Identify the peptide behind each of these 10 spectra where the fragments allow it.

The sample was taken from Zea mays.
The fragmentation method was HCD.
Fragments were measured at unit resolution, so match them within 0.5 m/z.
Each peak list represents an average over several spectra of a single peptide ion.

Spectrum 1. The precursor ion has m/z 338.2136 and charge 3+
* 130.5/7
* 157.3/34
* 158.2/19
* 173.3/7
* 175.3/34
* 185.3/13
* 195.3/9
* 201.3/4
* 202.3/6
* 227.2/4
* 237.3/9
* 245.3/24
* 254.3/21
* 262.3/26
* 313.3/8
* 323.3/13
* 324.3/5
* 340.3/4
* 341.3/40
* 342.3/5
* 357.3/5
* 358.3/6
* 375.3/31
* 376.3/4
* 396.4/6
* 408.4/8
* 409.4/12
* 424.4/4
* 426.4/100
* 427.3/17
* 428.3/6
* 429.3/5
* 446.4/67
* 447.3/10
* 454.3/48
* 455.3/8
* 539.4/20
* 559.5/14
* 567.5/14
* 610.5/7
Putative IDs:
* RPSILALSR, very high
Peak annotations:
* 446.4 = y4
* 454.3 = b4
* 341.3 = b3
* 175.3 = y1
* 157.3 = y1-H2O
* 375.3 = y3
* 262.3 = y2
* 254.3 = b2
* 559.5 = y5
* 567.5 = b5
* 323.3 = b3-H2O
* 447.3 = y4 iso1
* 237.3 = b2-NH3
* 455.3 = b4 iso1
* 313.3 = a3
* 358.3 = y3-NH3
* 357.3 = y3-H2O

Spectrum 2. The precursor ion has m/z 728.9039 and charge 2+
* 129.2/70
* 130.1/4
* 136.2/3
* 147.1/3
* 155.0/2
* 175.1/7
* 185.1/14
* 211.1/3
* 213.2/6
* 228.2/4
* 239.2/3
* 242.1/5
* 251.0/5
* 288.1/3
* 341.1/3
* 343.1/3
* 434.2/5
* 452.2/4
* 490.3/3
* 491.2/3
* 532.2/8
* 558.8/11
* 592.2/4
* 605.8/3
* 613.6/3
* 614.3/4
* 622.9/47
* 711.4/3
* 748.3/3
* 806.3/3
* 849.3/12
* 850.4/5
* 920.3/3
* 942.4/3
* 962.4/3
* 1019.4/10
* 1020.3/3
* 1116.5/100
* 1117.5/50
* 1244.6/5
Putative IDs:
* VIKPGITTDEIDR, very high
Peak annotations:
* 1116.5 = y10
* 1117.5 = y10 iso1
* 622.9 = y11++
* 185.1 = a2
* 849.3 = y7
* 558.8 = y10++
* 1019.4 = y9
* 532.2 = y4
* 175.1 = y1
* 213.2 = b2
* 850.4 = y7 iso1
* 1244.6 = y11
* 341.1 = b3
* 1020.3 = y9 iso1
* 748.3 = y6
* 962.4 = y8

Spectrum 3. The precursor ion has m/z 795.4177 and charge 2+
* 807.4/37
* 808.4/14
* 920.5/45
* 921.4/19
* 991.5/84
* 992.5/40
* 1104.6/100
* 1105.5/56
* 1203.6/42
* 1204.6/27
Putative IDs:
* SNGQVLAINEIFER, high
Peak annotations:
* 1104.6 = y9
* 991.5 = y8
* 1105.5 = y9 iso1
* 920.5 = y7
* 1203.6 = y10
* 992.5 = y8 iso1
* 807.4 = y6
* 1204.6 = y10 iso1
* 921.4 = y7 iso1
* 808.4 = y6 iso1

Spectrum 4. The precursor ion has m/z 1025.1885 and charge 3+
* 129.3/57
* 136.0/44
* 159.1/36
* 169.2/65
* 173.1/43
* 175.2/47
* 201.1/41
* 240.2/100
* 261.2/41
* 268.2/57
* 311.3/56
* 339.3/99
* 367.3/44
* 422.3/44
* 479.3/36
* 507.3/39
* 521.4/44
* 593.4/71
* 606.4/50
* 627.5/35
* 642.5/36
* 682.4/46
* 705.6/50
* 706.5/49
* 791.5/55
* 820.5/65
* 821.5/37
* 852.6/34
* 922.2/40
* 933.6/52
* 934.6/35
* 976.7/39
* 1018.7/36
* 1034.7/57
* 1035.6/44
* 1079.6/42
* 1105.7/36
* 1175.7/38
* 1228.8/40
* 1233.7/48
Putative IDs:
* TVPAAVPAVVFLSGGQSEEEATLNLNAM(ox)NK, high
Peak annotations:
* 240.2 = y4++
* 593.4 = y5
* 820.5 = y7
* 1034.7 = y9
* 791.5 = b17++
* 933.6 = y8
* 706.5 = y6
* 682.4 = y12++
* 1035.6 = y9 iso1
* 521.4 = b6-H2O
* 422.3 = b5-H2O
* 173.1 = a2
* 201.1 = b2
* 261.2 = y2
* 821.5 = y7 iso1
* 479.3 = y4
* 1105.7 = y10
* 934.6 = y8 iso1

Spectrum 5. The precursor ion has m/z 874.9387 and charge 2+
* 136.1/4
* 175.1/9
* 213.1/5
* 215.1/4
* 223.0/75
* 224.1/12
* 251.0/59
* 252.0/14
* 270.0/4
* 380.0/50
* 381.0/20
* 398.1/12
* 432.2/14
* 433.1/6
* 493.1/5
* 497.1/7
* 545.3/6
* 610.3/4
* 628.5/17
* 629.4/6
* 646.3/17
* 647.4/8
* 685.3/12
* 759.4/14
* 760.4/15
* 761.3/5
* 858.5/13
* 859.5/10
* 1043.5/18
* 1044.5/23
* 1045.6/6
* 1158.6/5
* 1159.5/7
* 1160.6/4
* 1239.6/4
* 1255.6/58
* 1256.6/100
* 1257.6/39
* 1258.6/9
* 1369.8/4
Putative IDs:
* SYELPDGQ(deam)VITIGAER, very high
Peak annotations:
* 1256.6 = y12
* 223.0 = a2
* 251.0 = b2
* 380.0 = b3
* 1257.6 = y12 iso1
* 1044.5 = y10
* 646.3 = y6
* 759.4 = y7
* 432.2 = y4
* 858.5 = y8
* 685.3 = y13++
* 175.1 = y1
* 647.4 = y6 iso1
* 1159.5 = y11
* 545.3 = y5
* 1045.6 = y10 iso1
* 493.1 = b4
* 136.1 = immonium Y
* 1239.6 = y12-NH3
* 1160.6 = y11 iso1
* 1369.8 = y13

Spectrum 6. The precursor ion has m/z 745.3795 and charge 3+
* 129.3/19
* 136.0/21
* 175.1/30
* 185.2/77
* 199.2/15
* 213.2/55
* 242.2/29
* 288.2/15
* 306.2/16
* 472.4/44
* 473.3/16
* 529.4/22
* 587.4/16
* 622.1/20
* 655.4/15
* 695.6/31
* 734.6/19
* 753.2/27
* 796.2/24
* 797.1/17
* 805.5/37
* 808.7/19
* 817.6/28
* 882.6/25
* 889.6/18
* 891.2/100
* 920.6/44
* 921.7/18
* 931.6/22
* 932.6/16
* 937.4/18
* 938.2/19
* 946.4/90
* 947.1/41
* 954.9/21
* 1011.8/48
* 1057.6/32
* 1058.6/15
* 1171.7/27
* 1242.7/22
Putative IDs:
* VLIQFEDFANHN(deam)AFDLLAR, very high
Peak annotations:
* 891.2 = y15++
* 185.2 = a2
* 213.2 = b2
* 1011.8 = y17++
* 472.4 = y4
* 920.6 = y8
* 805.5 = y7
* 1057.6 = y9
* 695.6 = y12++
* 175.1 = y1
* 817.6 = y14++
* 1171.7 = y10
* 753.2 = y13++
* 529.4 = y9++
* 1242.7 = y11
* 954.9 = y16++
* 622.1 = y11++
* 734.6 = y6
* 808.7 = y14-H2O++
* 921.7 = y8 iso1
* 587.4 = y5
* 473.3 = y4 iso1
* 1058.6 = y9 iso1

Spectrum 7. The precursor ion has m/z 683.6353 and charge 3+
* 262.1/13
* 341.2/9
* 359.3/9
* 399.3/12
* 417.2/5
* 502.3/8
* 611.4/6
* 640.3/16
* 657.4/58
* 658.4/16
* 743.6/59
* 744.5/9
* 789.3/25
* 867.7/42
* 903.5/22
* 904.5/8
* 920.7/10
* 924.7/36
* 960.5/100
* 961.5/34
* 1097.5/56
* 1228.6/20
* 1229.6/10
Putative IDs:
* SNNFTVSAMHGDMPQQER, high
Peak annotations:
* 960.5 = y8
* 743.6 = y13++
* 657.4 = y5
* 1097.5 = y9
* 867.7 = y15++
* 924.7 = y16++
* 961.5 = y8 iso1
* 903.5 = y7
* 1228.6 = y10
* 640.3 = y5-NH3
* 658.4 = y5 iso1
* 1229.6 = y10 iso1
* 904.5 = y7 iso1

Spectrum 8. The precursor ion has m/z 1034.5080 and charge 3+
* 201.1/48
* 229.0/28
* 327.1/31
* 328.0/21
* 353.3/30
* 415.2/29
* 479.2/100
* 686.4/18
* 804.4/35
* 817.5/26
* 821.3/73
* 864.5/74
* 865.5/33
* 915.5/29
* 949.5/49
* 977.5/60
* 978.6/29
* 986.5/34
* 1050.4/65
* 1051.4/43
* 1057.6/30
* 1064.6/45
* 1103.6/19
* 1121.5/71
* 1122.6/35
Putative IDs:
* TVPPAVPGVVFLSGGQSEEEATQNLDAM(ox)NK, low
Peak annotations:
* 479.2 = y4
* 821.3 = y7
* 1121.5 = y10
* 1050.4 = y9
* 949.5 = y8
* 201.1 = b2
* 1064.6 = b11
* 1051.4 = y9 iso1
* 1122.6 = y10 iso1
* 1103.6 = y10-H2O

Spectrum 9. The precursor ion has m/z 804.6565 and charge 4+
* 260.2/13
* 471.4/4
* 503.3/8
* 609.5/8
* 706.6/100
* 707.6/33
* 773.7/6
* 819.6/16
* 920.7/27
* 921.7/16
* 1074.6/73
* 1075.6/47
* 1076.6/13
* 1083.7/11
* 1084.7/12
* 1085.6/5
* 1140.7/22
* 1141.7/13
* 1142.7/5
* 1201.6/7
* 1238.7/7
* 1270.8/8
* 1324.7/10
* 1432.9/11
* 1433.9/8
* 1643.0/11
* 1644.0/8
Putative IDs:
* TTGIVM(ox)DSGDGVSHTVPIYEGYTLPHAILR, high
Peak annotations:
* 706.6 = y6
* 1074.6 = y19-H2O++
* 707.6 = y6 iso1
* 920.7 = y8
* 1140.7 = y10
* 819.6 = y7
* 921.7 = y8 iso1
* 260.2 = b3
* 1141.7 = y10 iso1
* 1643.0 = y14
* 1083.7 = y9
* 1432.9 = y12
* 1644.0 = y14 iso1
* 1433.9 = y12 iso1
* 609.5 = y5
* 773.7 = y13++

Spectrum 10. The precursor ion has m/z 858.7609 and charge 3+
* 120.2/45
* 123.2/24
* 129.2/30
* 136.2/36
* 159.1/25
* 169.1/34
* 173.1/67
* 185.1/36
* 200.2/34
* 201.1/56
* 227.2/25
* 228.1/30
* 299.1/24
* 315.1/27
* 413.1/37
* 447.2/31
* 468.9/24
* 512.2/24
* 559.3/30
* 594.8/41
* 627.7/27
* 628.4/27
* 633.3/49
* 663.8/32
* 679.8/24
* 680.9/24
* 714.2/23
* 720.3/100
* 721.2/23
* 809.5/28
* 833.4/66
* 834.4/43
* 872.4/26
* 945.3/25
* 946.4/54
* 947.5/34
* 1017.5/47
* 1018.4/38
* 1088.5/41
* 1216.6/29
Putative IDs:
* SINPDEAVAYGAAVQAAILSGEGNQ(deam)K, low
* SINPDEAVAYGAAVQAAILSGEGN(deam)QK, low
Peak annotations for the first candidate:
* 720.3 = y7
* 173.1 = a2
* 833.4 = y8
* 201.1 = b2
* 946.4 = y9
* 633.3 = y6
* 1017.5 = y10
* 834.4 = y8 iso1
* 1088.5 = y11
* 1018.4 = y10 iso1
* 136.2 = immonium Y
* 947.5 = y9 iso1
* 447.2 = y4
* 559.3 = b11++ or y5-NH3
* 1216.6 = y12
* 315.1 = b3
* 679.8 = b14++
* 721.2 = y7 iso1